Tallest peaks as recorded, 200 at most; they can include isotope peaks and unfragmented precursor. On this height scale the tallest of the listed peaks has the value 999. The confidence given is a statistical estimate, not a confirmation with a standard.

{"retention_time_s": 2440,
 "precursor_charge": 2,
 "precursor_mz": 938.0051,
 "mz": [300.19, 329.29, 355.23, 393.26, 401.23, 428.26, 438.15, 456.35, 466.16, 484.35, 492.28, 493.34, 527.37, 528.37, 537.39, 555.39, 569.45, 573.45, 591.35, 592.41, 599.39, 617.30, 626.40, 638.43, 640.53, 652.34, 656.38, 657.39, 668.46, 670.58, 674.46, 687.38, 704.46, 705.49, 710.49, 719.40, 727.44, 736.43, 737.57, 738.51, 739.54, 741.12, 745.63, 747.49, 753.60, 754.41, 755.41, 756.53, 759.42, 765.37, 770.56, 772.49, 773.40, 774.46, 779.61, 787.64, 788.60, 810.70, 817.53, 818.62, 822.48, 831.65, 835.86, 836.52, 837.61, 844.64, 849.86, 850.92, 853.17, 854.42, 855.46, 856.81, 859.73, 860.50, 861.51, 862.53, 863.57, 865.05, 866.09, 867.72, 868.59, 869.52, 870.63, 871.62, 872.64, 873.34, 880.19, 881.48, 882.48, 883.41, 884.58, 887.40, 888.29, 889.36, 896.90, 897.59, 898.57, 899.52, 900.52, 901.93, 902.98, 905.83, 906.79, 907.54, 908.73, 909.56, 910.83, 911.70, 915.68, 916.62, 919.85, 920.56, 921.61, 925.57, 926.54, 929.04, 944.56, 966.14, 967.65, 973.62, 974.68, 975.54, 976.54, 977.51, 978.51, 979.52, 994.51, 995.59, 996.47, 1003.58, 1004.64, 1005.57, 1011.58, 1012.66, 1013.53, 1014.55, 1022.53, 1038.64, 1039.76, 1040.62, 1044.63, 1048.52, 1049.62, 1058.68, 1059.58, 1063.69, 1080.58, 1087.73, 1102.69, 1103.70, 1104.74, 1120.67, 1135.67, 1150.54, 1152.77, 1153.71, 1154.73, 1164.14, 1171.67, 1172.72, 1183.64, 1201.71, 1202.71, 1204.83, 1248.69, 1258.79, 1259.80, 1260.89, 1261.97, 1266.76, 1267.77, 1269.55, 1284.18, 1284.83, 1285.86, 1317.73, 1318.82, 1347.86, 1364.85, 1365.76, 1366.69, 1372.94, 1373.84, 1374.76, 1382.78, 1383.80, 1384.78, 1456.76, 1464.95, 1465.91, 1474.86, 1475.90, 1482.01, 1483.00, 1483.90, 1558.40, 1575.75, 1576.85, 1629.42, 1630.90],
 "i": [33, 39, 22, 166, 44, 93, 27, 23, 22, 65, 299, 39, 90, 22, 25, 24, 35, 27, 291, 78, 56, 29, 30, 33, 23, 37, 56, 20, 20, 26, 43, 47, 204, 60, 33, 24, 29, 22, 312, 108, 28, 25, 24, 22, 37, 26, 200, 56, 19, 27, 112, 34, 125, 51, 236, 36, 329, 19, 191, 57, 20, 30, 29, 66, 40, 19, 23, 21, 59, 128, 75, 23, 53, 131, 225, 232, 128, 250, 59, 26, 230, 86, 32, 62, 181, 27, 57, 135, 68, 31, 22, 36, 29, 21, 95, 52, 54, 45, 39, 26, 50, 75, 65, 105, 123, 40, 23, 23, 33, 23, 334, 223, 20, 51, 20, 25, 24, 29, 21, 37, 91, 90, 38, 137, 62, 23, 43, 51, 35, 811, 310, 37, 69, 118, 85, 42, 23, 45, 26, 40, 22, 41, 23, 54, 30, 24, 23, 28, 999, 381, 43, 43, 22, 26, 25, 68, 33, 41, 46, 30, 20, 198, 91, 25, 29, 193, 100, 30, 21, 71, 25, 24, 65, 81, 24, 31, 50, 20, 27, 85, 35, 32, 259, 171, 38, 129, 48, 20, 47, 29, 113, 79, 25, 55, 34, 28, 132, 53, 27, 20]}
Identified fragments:
393.26 → y3 +M[Oxidation]AR
492.28 → y4 +V
591.35 → y5 +V
704.46 → y6 +L
817.53 → y7 +L
1003.58 → y9 +AD
1102.69 → y10 +V
1201.71 → y11 +V
1258.79 → y12 +G
1373.84 → y13 +N[Deamidated]
1474.86 → y14 +T
1575.75 → y15 +T
788.60 → y15 2+
881.48 → y16 2+ +W
300.19 → b2 +LW
401.23 → b3 +T
617.30 → b5 +TN[Deamidated]
773.40 → b7 +GV
1171.67 → b11
1284.83 → b12 +L
1383.80 → b13 +V
1456.76 → y14-H2O
779.61 → y15-H2O 2+
484.35 → b4-H2O
599.39 → b5-H2O
656.38 → b6-H2O
755.41 → b7-H2O
854.42 → b8-H2O
925.57 → b9-H2O
1040.62 → b10-H2O
1153.71 → b11-H2O
1266.76 → b12-H2O
1365.76 → b13-H2O
1464.95 → b14-H2O
872.64 → b8 or y16-H2O 2+
493.34 → y4 13C
592.41 → y5 13C
705.49 → y6 13C
774.46 → b7 13C
818.62 → y7 13C
1004.64 → y9 13C
1103.70 → y10 13C
1154.73 → b11-H2O 13C
1172.72 → b11 13C
1202.71 → y11 13C
1259.80 → y12 13C
1285.86 → b12 13C
1374.76 → y13 13C
1384.78 → b13 13C
1475.90 → y14 13C
1576.85 → y15 13C
Proposed sequence: LWTTN[Deamidated]GVVADLLVVM[Oxidation]AR (prob. 0.98)
Chemical formula: C84H139N21O25S
Monoisotopic mass: 1873.9972 Da
Explained intensity: 50%
Bond coverage: 13 of 16
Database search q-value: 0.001
Taxon: Mycobacterium tuberculosis
Precursor neutral mass: 1873.996 Da

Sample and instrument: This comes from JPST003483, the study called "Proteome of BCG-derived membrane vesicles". Sample from Mycobacterium tuberculosis variant bovis BCG. The sample: strain: BCG; material: membrane vesicles; extract: SDS-PAGE in-gel tryptic digest. Protein digestion was performed with trypsin. For these measurements the instrument was LTQ Orbitrap Velos Pro. Expect fragment mass errors of up to 0.5 m/z.